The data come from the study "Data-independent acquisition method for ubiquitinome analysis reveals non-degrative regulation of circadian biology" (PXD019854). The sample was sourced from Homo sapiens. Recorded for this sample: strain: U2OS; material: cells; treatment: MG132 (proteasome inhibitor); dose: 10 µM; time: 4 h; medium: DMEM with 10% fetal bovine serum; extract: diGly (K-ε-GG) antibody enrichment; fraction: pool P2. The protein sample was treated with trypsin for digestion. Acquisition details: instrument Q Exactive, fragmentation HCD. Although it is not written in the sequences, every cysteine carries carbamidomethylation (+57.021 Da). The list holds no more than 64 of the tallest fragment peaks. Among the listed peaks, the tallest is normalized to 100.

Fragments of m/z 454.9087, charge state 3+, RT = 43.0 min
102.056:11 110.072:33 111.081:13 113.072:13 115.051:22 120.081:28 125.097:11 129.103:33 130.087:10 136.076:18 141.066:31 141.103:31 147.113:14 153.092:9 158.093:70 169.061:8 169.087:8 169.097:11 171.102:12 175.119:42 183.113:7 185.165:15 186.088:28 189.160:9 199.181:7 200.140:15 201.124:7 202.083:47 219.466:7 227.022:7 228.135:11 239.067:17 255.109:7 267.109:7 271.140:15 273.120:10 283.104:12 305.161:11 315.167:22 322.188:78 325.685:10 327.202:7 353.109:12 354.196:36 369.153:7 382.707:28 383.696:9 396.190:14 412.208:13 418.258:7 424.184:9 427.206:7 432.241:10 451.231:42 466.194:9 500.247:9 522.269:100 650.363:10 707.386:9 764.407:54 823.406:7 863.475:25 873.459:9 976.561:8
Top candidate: NASNLVK[GG]AEFR
P(correct): 99%
Elemental formula: C58H95N19O19 | Mass error: -0.7 ppm | Explained intensity: 56% | Protein: Transforming growth factor beta-2 proprotein (TGFB2, P61812) | Species: Homo sapiens | Observed mass: 1361.704 Da
Peak annotations: y1 at 175.119 | y2 at 322.188 | y3 at 451.231 | y4 at 522.269 | y5 at 764.407 | y5²⁺ at 382.707 | y6 at 863.475 | y6²⁺ at 432.241 | y7 at 976.561 | b2 at 186.088 | b3 at 273.120 | b5 at 500.247 | y2-NH3 at 305.161 | b2-NH3 at 169.061 | b3-H2O at 255.109 | b4-H2O at 369.153 | a2 at 158.093 | internal-NL-CO at 200.140 | internal-SN at 202.083 | internal-NL at 228.135 | internal-SNL at 315.167 | internal-NLV at 327.202 | E immonium at 102.056 | F immonium at 120.081